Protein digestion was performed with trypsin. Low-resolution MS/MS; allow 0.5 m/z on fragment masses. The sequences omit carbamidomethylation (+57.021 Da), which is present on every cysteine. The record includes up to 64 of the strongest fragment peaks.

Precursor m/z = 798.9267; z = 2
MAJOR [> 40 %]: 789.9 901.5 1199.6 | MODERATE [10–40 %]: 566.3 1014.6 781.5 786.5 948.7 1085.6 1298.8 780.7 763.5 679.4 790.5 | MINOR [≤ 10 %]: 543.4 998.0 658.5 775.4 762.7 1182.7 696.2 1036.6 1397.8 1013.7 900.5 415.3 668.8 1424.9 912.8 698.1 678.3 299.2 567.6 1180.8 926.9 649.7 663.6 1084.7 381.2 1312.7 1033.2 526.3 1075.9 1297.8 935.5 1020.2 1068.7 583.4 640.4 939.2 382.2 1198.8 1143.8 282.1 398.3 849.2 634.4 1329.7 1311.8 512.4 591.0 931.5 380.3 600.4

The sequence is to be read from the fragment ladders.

For precursor m/z 798.9267 and charge 2+: neutral mass 1595.839 Da.

y series | from C-terminus | start H2O + H+ (19.018):
y ion 415.3: +396.3 = residues left unassigned
y ion 543.4: +128.1 = K/Q
y ion 658.5: +115.1 = D
y ion 786.5: +128.0 = K/Q
y ion 901.5: +115.0 = D
y ion 1014.6: +113.1 = L/I
y ion 1085.6: +71.0 = A
y ion 1199.6: +114.0 = N
y ion 1298.8: +99.2 = V
y ion 1397.8: +99.0 = V
Last y -> MH+ (whole peptide): 199.0 = a gap that fits A + K/Q (order open)

From the N-terminus, the b series, with one proton (1.007) as its origin:
b ion 299.2: +298.2 = residues left unassigned
b ion 512.4: +213.2 = a gap that fits G + R, or N + V (order open)
b ion 583.4: +71.0 = A
b ion 1329.7: +746.3 = residues left unassigned
Last b ion to whole peptide (MH+, less water): 249.1 = residues left unassigned

Joining the ladders at b 1329.7 and y 415.3: 147.1 = F

Reading, N- to C-terminus: [199.0 Da]VVNALD(K/Q)D(K/Q)F[249.1 Da] (unresolved stretches are given as masses). Any L could be I.

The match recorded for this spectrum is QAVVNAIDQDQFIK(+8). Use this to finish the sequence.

Gap 199.0 -> QA (199.096)
Gap 249.1 -> IK(+8) (249.193)
Whole peptide: calculated 1595.840 Da, measured 1595.839.

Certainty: 0.99
Marked peaks:
415.3: y3
543.4: y4
658.5: y5
786.5: y6
901.5: y7
1014.6: y8
1085.6: y9
1199.6: y10
600.4: y10++
1298.8: y11
1397.8: y12
299.2: b3
512.4: b5
583.4: b6
1329.7: b12
526.3: y4-NH3
640.4: y5-H2O
1068.7: y9-NH3
282.1: b3-NH3
380.3: b4-H2O
381.2: b4-NH3
566.3: b6-NH3
679.4: b7-NH3
1036.6: b10-H2O
1311.8: b12-H2O
1312.7: b12-NH3
1424.9: b13-H2O
789.9: p-H2O++